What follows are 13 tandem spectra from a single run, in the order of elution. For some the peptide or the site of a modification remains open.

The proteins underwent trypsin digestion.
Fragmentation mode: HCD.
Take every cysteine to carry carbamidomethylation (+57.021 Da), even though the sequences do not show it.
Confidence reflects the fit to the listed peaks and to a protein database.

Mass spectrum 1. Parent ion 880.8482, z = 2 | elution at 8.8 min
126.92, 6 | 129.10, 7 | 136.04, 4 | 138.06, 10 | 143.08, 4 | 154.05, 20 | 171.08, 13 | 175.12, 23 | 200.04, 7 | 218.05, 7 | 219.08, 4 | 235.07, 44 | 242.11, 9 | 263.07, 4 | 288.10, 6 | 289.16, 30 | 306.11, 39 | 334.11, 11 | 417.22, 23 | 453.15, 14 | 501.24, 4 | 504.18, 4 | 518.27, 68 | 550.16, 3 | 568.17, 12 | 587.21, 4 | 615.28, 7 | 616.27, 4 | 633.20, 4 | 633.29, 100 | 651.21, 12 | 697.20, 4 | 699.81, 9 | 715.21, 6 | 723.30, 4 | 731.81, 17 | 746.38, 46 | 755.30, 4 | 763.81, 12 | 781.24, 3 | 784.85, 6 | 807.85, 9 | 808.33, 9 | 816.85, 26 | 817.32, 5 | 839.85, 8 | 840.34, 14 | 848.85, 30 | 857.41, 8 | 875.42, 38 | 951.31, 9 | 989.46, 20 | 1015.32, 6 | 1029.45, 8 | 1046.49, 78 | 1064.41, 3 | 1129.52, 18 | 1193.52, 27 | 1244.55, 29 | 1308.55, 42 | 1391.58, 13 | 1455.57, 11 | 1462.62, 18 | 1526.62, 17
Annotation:
y1: 175.12
b2: 219.08
internal-AM(+31.99): 235.07
internal-DM(+15.99): 263.07
y2: 289.16
y3: 417.22
b4: 453.15
y4-NH3: 501.24
y4: 518.27
b5-H2O: 550.16
b5: 568.17
y5-H2O: 615.28
y5-NH3: 616.27
y5: 633.29
b6-CH4SO: 651.21
b6-H2O: 697.20
b6: 715.21
y6: 746.38
precursor-CH4SO^2+: 848.85
y7-H2O: 857.41
y7: 875.42
y8: 989.46
b9: 1015.32
y9-NH3: 1029.45
y9: 1046.49
b10-CH4SO: 1064.41
y10-CH4SO: 1129.52
y10: 1193.52
y11-CH4SO: 1244.55
y11: 1308.55
Suggested sequence: SMAM(+31.99)DM(+15.99)GNEIDTQNR
Probability correct: 75%
Alternatives: SM(+15.99)AM(+31.99)DMGNEIDTQNR, probability 10%
The peaks do not settle the modification site.
Organism: Stylophora pistillata

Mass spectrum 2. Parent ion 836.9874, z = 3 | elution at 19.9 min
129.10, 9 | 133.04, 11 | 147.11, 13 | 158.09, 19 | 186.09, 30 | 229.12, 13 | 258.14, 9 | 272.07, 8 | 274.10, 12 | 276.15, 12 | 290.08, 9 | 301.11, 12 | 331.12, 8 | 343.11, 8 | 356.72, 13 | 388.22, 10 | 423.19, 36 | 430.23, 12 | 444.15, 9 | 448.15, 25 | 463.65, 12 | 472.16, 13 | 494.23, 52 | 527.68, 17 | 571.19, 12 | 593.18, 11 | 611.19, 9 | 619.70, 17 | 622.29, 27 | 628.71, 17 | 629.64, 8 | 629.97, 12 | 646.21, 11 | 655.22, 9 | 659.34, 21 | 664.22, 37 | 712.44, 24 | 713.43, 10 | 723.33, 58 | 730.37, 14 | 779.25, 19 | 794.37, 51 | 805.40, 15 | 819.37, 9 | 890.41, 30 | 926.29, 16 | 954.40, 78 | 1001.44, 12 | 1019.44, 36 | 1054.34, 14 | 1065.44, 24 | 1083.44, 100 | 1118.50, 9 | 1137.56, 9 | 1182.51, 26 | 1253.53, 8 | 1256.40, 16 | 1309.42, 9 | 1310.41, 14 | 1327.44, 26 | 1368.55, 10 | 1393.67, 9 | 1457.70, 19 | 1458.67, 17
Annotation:
y1-H2O: 129.10
Imm-C(cam): 133.04
y1: 147.11
a2: 158.09
b2: 186.09
internal-VE: 229.12
y2-H2O: 258.14
internal-EC-H2O: 272.07
internal-SDA: 274.10
y2: 276.15
internal-EC: 290.08
b3: 301.11
internal-QSD: 331.12
y3: 423.19
y4-CH4SO: 430.23
y4: 494.23
y5: 622.29
y6-CH4SO: 659.34
y6: 723.33
y7-CH4SO: 730.37
y7: 794.37
b8: 926.29
y8: 954.40
y9-CH4SO: 1019.44
b9: 1054.34
y9-H2O: 1065.44
y9: 1083.44
y10: 1182.51
b11: 1256.40
b12-H2O: 1309.42
b12-NH3: 1310.41
b12: 1327.44
Suggested sequence: NADMSEDM(+31.99)QSDAVECATQAM(+15.99)EK
Probability correct: 55%
Alternatives: NADM(+31.99)SEDMQSDAVECATQAM(+15.99)EK, probability 30%
The peaks do not settle the modification site.
Organism: Stylophora pistillata

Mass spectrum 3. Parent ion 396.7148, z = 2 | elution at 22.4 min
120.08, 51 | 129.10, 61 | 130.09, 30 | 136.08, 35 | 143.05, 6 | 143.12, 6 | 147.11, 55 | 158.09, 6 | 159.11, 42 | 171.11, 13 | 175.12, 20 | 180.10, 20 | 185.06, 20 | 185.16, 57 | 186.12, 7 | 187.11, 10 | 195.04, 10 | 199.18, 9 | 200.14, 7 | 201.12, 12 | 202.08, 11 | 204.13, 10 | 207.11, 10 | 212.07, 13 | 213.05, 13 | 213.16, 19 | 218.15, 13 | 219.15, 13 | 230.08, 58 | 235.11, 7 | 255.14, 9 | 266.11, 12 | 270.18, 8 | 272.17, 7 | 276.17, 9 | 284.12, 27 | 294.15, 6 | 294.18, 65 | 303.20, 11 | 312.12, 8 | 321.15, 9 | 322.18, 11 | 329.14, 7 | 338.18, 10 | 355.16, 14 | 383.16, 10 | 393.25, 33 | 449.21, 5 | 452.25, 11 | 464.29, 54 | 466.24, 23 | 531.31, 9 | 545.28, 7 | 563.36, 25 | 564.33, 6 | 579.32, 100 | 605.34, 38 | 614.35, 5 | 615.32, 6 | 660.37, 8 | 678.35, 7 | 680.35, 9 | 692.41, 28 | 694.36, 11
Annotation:
Imm-F: 120.08
y1-H2O: 129.10
y1-NH3: 130.09
y1: 147.11
a2: 202.08
b2-H2O: 212.07
b2-NH3: 213.05
b2: 230.08
internal-VAV: 270.18
y2-H2O: 276.17
y2: 294.18
b3-NH3: 312.12
b3: 329.14
b4-NH3: 383.16
y3: 393.25
y4: 464.29
y5: 563.36
y6-NH3: 660.37
Suggested sequence: DNVAVFK
Probability correct: 99%
Precursor error: -3.4 ppm; Share of listed intensity explained: 42%; Organism: Stylophora pistillata

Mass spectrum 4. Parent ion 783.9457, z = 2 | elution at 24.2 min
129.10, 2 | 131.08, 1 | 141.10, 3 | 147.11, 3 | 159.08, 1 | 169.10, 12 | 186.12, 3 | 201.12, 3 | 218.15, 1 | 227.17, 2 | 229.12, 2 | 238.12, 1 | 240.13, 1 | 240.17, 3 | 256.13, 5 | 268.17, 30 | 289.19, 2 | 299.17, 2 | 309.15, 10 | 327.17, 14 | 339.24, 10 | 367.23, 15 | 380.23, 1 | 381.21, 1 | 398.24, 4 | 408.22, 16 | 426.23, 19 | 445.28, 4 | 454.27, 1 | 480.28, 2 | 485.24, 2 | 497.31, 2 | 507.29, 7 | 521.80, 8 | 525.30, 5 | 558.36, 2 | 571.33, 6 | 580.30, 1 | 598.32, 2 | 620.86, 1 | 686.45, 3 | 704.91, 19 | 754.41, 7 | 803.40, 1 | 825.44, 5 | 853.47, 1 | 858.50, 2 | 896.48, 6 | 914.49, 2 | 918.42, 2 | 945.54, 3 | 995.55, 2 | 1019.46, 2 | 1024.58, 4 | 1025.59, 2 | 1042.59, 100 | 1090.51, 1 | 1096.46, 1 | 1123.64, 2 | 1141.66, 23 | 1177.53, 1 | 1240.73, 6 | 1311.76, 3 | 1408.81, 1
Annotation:
y1-H2O: 129.10
a2: 131.08
internal-AP-CO: 141.10
y1: 147.11
b2: 159.08
internal-AP: 169.10
y2-NH3: 201.12
y2: 218.15
b3-H2O: 238.12
internal-APA: 240.13
b3: 256.13
internal-PAV: 268.17
y3: 289.19
a4: 299.17
b4-H2O: 309.15
b4: 327.17
internal-PAVV: 367.23
a5: 398.24
b5-H2O: 408.22
b5: 426.23
y5: 445.28
internal-PSGDK: 485.24
a6: 497.31
b6-H2O: 507.29
y11^2+: 521.80
b6: 525.30
y6: 558.36
y12^2+: 571.33
internal-PSGDKI: 598.32
y13^2+: 620.86
y7: 686.45
y15^2+: 704.91
y9: 858.50
y10: 945.54
y11-H2O: 1024.58
y11: 1042.59
y12-H2O: 1123.64
y12: 1141.66
y13: 1240.73
y14: 1311.76
y15: 1408.81
Suggested sequence: SAPAVVPSGDKIGVAAK
Probability correct: 99%
Precursor error: -0.5 ppm; Share of listed intensity explained: 86%; Peptide ends: one end was not made by the enzyme

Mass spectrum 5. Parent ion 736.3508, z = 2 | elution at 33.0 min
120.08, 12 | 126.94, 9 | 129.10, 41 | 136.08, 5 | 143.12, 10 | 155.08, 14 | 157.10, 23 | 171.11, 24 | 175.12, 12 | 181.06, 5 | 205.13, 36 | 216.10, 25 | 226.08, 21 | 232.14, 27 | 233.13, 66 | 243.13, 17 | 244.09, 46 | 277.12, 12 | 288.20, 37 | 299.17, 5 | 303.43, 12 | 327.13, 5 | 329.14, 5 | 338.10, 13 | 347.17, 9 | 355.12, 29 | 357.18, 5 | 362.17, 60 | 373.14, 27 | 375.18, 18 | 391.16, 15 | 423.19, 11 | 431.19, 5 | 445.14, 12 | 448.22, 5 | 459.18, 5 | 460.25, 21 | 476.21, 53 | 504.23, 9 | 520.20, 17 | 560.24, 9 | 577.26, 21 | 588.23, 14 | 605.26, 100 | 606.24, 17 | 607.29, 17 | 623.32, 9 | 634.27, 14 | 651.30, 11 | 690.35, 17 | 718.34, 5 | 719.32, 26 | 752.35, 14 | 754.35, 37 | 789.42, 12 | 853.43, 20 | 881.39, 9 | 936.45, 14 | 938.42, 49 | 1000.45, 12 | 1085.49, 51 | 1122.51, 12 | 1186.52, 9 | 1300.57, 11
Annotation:
Imm-F: 120.08
Imm-Y: 136.08
a2: 143.12
b2: 171.11
y1: 175.12
y2: 232.14
y3: 347.17
y4: 460.25
y5: 623.32
y6: 752.35
y7: 881.39
y8: 938.42
y9: 1085.49
y11: 1300.57
Suggested sequence: VASQFGEEYLDGR selected as M+1
Probability correct: 95%
Share of listed intensity explained: 20%

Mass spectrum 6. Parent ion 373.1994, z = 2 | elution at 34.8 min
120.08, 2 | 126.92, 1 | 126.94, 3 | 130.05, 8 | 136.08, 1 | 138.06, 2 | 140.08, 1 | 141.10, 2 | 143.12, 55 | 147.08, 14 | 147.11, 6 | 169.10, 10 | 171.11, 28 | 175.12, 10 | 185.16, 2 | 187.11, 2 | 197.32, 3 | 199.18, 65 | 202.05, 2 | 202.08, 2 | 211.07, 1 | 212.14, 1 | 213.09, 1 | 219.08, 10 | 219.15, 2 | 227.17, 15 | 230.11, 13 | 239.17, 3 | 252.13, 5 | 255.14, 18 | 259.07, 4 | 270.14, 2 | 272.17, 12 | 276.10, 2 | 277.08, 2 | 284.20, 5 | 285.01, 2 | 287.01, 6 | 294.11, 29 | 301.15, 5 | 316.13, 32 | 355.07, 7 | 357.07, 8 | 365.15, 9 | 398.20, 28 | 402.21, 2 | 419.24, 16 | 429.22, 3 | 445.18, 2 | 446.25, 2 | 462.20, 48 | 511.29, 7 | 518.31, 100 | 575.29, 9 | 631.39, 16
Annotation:
y1-NH3: 130.05
a2: 143.12
y1: 147.08
b2: 171.11
y2-CH4SO: 230.11
y2-H2O: 276.10
y2-NH3: 277.08
b3: 284.20
y2: 294.11
y3-CH4SO: 301.15
internal-PAM(+15.99): 316.13
y3: 365.15
y4-CH4SO: 398.20
internal-IPAM(+15.99): 429.22
y4-NH3: 445.18
y4: 462.20
y5-CH4SO: 511.29
y5: 575.29
Suggested sequence: GLIPAM(+15.99)Q
Probability correct: 99%
Precursor error: +0.3 ppm; Share of listed intensity explained: 46%; Peptide ends: one end was not made by the enzyme

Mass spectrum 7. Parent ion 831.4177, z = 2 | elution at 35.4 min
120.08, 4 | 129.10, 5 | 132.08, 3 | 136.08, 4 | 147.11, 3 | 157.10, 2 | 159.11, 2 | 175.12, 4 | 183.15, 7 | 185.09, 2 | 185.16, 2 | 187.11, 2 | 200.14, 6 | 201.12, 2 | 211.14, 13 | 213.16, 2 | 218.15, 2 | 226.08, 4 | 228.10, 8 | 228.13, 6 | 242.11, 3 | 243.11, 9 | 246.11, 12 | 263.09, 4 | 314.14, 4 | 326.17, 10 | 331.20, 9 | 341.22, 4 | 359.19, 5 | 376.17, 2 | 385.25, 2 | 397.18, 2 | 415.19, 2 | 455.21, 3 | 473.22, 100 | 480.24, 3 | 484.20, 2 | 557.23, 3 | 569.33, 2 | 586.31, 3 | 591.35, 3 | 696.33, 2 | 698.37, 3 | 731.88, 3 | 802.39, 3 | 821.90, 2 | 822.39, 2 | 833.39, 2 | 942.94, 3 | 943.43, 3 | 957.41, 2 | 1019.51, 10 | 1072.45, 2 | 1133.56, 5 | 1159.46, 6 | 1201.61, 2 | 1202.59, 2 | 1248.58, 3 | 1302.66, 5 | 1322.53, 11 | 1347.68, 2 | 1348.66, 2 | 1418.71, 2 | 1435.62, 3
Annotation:
Imm-F: 120.08
y1-H2O: 129.10
y1: 147.11
y2-H2O: 200.14
y2-NH3: 201.12
y2: 218.15
b2-NH3: 226.08
b2: 243.11
b3: 314.14
b4-H2O: 397.18
b4: 415.19
y4: 480.24
precursor-H2O^2+: 821.90
y9: 1019.51
y10: 1133.56
y12: 1347.68
y13: 1418.71
Suggested sequence: NQATLNPNNTIFDAK selected as M+1
Probability correct: 99%
Share of listed intensity explained: 19%

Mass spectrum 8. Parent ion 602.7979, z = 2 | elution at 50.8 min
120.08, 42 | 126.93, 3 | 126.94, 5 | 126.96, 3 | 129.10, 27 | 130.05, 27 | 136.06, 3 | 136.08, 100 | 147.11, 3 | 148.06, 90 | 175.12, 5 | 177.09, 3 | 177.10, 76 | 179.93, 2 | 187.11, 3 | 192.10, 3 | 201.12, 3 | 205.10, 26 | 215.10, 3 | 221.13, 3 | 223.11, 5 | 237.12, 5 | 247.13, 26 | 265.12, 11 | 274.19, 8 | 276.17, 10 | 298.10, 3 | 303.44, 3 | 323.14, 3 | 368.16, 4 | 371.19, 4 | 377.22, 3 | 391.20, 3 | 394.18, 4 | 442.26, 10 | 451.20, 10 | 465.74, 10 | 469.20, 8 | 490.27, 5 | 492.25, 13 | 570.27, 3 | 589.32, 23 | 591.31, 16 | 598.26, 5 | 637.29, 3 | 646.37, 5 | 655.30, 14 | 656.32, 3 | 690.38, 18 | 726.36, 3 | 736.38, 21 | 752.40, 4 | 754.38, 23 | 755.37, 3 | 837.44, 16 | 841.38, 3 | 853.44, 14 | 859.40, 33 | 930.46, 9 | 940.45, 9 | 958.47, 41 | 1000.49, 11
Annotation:
Imm-F: 120.08
y1-H2O: 130.05
Imm-Y: 136.08
y1: 148.06
a2: 177.10
internal-DV-CO: 187.11
b2: 205.10
internal-DV: 215.10
internal-YT-CO: 237.12
y2: 247.13
internal-YT: 265.12
internal-FK: 276.17
b3: 368.16
internal-FKD: 391.20
internal-KDVV: 442.26
b4-H2O: 451.20
b4: 469.20
internal-FKDV: 490.27
y8-NH3^2+: 492.25
y5: 589.32
b5-H2O: 598.26
b6-H2O: 726.36
y6: 736.38
y7: 837.44
b7-H2O: 841.38
b7: 859.40
b8-H2O: 940.45
b8: 958.47
y8: 1000.49
Suggested sequence: GFYTFKDVVE
Probability correct: 99%
Precursor error: +0.0 ppm; Share of listed intensity explained: 74%; Peptide ends: one end was not made by the enzyme

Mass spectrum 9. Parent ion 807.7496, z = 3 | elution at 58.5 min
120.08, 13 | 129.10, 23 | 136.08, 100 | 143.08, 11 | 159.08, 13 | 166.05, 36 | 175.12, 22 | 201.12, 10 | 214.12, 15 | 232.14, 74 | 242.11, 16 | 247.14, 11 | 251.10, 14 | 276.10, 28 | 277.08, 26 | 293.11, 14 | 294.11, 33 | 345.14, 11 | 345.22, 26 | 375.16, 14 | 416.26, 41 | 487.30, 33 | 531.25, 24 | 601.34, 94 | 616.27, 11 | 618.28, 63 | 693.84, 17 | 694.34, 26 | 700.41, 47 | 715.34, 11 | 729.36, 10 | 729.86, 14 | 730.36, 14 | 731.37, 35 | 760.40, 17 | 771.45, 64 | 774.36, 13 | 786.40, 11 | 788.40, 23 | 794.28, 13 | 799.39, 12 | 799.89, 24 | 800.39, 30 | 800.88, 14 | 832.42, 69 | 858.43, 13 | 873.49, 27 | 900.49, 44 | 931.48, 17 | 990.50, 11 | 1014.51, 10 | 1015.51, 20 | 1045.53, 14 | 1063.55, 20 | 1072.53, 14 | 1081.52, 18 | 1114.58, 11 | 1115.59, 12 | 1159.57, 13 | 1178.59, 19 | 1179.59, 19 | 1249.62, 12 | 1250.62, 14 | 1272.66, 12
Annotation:
Imm-F: 120.08
Imm-Y: 136.08
y1: 175.12
y2: 232.14
internal-PGS: 242.11
y5: 531.25
internal-PGSPYN: 616.27
y6: 618.28
y7: 731.37
b7: 760.40
y8: 832.42
b8: 873.49
y9: 931.48
y10: 1045.53
Suggested sequence: IKFAGQDIPGSPYNVTISPSDGR selected as M+2
Probability correct: 99%
Share of listed intensity explained: 32%; Organism: Stylophora pistillata

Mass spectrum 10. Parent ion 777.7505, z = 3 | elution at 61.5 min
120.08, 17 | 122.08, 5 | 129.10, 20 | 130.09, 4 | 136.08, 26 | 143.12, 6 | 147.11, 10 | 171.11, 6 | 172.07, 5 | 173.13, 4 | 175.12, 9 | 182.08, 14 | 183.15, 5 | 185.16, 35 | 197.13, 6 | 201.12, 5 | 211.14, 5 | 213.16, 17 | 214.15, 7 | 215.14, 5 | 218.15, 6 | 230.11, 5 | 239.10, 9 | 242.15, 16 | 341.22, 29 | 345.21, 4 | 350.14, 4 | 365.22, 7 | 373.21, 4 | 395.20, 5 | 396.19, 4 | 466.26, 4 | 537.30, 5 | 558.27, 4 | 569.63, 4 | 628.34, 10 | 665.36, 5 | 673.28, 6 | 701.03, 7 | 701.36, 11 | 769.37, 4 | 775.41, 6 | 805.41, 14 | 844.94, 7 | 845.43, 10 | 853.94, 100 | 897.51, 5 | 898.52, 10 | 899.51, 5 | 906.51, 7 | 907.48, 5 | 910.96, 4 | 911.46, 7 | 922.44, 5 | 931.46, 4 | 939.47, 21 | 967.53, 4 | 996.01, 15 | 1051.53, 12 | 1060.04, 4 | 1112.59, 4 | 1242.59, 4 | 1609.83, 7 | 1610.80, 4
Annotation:
Imm-F: 120.08
y1-H2O: 129.10
y1-NH3: 130.09
internal-LG-CO: 143.12
y1: 147.11
internal-LG: 171.11
internal-GN: 172.07
a2: 185.16
y2-NH3: 201.12
b2: 213.16
internal-IQ-CO: 214.15
y2: 218.15
internal-IQ: 242.15
b3: 341.22
y3: 365.22
y4: 466.26
y5: 537.30
y6: 665.36
internal-PPFTDD: 673.28
y14^2+: 805.41
y15-H2O^2+: 844.94
y15-NH3^2+: 845.43
y15^2+: 853.94
y8: 906.51
y16^2+: 910.96
y16^2+ M+1: 911.46
y17^2+: 939.47
y18^2+: 996.01
y19-NH3^2+: 1051.53
y19^2+: 1060.04
y14: 1609.83
Suggested sequence: VIQLGNPPFTDDKQLQATFAK
Probability correct: 99%
Precursor error: +1.1 ppm; Share of listed intensity explained: 66%; Peptide ends: one end was not made by the enzyme

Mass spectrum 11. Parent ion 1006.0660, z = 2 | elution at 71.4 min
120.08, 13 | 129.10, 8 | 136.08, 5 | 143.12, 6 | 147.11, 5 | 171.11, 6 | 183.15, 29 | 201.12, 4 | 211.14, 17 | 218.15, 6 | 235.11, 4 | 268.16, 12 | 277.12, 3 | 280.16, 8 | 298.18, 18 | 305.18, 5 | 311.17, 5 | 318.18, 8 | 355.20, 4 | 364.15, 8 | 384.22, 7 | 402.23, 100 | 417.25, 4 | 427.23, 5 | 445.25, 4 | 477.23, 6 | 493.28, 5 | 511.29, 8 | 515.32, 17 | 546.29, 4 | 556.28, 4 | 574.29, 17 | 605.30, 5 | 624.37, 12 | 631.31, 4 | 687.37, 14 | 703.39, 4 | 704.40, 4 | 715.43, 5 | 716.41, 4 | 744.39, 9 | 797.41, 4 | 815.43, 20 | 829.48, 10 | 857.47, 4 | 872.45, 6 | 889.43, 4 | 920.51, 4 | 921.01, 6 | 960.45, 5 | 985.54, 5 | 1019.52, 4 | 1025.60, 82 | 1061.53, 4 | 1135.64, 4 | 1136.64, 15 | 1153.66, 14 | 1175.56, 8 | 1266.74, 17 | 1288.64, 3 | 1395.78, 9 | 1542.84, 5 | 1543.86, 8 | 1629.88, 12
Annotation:
Imm-F: 120.08
y1-H2O: 129.10
a2: 143.12
y1: 147.11
b2: 171.11
internal-IP-CO: 183.15
y2-NH3: 201.12
internal-IP: 211.14
y2: 218.15
internal-SF: 235.11
b3: 268.16
internal-FE: 277.12
internal-PIS-H2O: 280.16
internal-PIS: 298.18
y3: 305.18
internal-PVN: 311.17
internal-SFE: 364.15
y4-H2O: 384.22
y4: 402.23
internal-PISF: 445.25
internal-ISFE: 477.23
internal-PVNSI: 511.29
y5: 515.32
internal-PISFE: 574.29
internal-PVNSII: 624.37
internal-PISFEL: 687.37
y7: 715.43
b7: 744.39
y8: 829.48
b8: 857.47
y17^2+: 920.51
y17^2+ M+1: 921.01
b9: 985.54
y10: 1025.60
y11-H2O: 1135.64
y11-NH3: 1136.64
y11: 1153.66
y12: 1266.74
y13: 1395.78
y14: 1542.84
y15: 1629.88
Suggested sequence: GIPISFELQPVNSIIPSAK selected as M+1
Probability correct: 99%
Share of listed intensity explained: 81%

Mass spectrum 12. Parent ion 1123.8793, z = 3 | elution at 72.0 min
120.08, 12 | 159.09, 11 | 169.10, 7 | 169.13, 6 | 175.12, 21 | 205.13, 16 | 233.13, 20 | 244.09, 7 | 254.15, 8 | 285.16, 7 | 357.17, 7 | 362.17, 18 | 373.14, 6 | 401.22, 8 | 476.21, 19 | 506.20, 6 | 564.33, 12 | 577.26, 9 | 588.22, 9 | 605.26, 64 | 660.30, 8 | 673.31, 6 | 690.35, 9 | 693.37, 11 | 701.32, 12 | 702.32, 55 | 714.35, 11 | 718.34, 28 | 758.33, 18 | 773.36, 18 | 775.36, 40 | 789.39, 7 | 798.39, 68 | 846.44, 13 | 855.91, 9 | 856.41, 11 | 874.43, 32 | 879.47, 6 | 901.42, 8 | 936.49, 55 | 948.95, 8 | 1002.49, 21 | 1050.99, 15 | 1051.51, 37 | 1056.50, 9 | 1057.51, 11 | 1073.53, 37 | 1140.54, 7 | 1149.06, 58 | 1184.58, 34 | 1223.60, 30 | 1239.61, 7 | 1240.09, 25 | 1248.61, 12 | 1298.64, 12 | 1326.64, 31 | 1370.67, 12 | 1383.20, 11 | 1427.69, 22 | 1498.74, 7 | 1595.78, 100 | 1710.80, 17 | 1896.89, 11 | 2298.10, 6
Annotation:
Imm-F: 120.08
Imm-W: 159.09
internal-AP: 169.10
y1: 175.12
internal-NE: 244.09
internal-PVG: 254.15
internal-GVQ: 285.16
internal-NEL: 357.17
b3: 362.17
internal-PVGF: 401.22
b4: 476.21
internal-GFWD: 506.20
y4: 564.33
a5: 577.26
b5: 605.26
a6: 690.35
y5: 693.37
b6-NH3: 701.32
internal-PVGFWD: 702.32
y13^2+: 714.35
b6: 718.34
b7-NH3: 758.33
b7: 775.36
y15-H2O^2+: 789.39
y15^2+: 798.39
a8: 846.44
y16^2+: 855.91
b8-H2O: 856.41
b8: 874.43
y7: 879.47
y8: 936.49
y17^2+: 948.95
b9: 1002.49
y19^2+: 1050.99
y9: 1051.51
b10-NH3: 1056.50
b10-NH3 M+1: 1057.51
b10: 1073.53
y21-NH3^2+: 1140.54
y21^2+: 1149.06
y22^2+: 1184.58
y11: 1223.60
y23-NH3^2+: 1240.09
y23^2+: 1248.61
y25^2+: 1326.64
y12: 1370.67
y26^2+: 1383.20
y13: 1427.69
y14: 1498.74
y15: 1595.78
y16: 1710.80
y17: 1896.89
Suggested sequence: AFE(+14.02)NELGVQAPVGFWDPAGFTADGSVENFKR
Probability correct: 45%
Alternatives: none of these, probability 55%

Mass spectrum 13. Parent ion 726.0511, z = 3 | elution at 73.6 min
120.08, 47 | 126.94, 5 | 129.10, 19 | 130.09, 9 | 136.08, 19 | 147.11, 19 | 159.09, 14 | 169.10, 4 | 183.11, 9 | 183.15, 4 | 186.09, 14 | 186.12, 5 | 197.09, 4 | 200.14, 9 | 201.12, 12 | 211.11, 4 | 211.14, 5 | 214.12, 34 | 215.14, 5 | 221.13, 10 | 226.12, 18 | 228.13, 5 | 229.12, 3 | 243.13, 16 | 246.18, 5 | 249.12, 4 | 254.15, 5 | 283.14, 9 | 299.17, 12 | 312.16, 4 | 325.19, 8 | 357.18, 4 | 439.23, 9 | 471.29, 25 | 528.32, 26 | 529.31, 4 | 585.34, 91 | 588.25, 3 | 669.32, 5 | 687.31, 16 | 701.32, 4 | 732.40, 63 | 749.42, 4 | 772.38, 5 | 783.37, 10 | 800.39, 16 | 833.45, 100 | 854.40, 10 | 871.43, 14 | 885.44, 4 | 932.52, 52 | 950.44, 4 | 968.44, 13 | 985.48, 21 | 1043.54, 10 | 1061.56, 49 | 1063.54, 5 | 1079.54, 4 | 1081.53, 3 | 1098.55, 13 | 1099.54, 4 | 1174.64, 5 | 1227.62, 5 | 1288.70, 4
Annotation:
Imm-F: 120.08
y1-H2O: 129.10
y1-NH3: 130.09
y1: 147.11
Imm-W: 159.09
a2: 186.12
b2-NH3: 197.09
internal-NI-CO: 200.14
b2: 214.12
internal-IE-CO: 215.14
internal-TF-CO: 221.13
internal-PQ: 226.12
internal-NI: 228.13
internal-IE: 243.13
y2: 246.18
internal-TF: 249.12
internal-GPQ: 283.14
internal-PQV: 325.19
internal-NIE: 357.18
y4: 471.29
y5: 528.32
y6: 585.34
b6: 687.31
y7: 732.40
b7-NH3: 783.37
b7: 800.39
y8: 833.45
Suggested sequence: VNWDTALGNIEKTFGGPQVK selected as M+2
Probability correct: 98%
Share of listed intensity explained: 63%